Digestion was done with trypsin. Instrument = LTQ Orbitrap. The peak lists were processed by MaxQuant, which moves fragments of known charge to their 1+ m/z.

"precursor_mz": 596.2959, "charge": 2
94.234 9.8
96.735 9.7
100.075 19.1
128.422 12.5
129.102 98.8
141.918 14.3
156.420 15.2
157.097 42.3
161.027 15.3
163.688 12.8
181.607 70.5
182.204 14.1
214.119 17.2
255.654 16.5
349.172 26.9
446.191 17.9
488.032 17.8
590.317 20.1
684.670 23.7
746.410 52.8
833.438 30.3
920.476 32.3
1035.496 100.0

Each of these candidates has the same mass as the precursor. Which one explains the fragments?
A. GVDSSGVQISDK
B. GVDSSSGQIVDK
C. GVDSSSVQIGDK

A, sequence GVDSSGVQISDK.

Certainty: confident
Ion assignments: 349.17 = y3, 590.32 = y5, 746.41 = y7, 833.44 = y8, 920.48 = y9, 1035.50 = y10, 157.10 = b2, 446.19 = b5, 129.10 = a2